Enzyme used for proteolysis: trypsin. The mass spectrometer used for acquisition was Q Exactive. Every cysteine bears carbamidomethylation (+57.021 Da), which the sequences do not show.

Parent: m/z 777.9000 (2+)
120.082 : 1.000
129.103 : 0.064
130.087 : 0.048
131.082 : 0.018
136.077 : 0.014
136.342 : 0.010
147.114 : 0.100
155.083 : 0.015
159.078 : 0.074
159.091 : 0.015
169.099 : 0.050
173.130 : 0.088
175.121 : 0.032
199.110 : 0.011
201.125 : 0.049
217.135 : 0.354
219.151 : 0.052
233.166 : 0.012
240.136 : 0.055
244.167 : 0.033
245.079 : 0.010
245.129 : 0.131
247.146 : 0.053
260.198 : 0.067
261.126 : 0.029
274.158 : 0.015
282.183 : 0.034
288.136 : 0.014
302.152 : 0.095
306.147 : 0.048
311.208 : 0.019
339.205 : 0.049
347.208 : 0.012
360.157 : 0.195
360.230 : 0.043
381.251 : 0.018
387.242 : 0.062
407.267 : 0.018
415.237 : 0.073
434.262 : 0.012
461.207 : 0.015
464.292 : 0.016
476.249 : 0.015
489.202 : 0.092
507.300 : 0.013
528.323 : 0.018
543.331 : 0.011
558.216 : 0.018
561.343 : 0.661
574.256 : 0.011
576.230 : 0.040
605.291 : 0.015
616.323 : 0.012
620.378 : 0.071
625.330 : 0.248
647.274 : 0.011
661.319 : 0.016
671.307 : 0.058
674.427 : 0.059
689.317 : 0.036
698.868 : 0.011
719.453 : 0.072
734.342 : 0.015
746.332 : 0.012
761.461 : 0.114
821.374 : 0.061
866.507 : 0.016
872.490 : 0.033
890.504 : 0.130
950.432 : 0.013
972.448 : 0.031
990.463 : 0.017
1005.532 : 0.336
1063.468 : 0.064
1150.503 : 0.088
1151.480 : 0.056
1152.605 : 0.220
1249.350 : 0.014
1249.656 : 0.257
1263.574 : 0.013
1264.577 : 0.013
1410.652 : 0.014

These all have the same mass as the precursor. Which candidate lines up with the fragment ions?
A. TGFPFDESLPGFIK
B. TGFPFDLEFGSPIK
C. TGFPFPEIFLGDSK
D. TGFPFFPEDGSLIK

Chosen: A (TGFPFDESLPGFIK).

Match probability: 99%
Peak assignments:
120.082,immonium F
561.343,y5+
217.135,int(FP-CO)
1005.532,y9+
1249.656,y11+
625.330,y11++
1152.605,y10+
360.157,int(PFD)
245.129,int(FP)
890.504,y8+
761.461,y7+
147.114,y1+
302.152,int(GFP)
489.202,int(PFDE)
173.130,int(SL-CO)
159.078,b2+
415.237,int(LPGF)
260.198,y2+
129.103,y1-H2O+
674.427,y6+
201.125,int(SL)
306.147,b3+
130.087,y1-NH3+
576.230,int(PFDES)
689.317,int(PFDESL)
872.490,y8-H2O+
407.267,y3+
131.082,a2+
464.292,y4+
155.083,int(PG)
288.136,b3-H2O+
616.323,y11-H2O++
698.868,y12++
245.079,int(DE)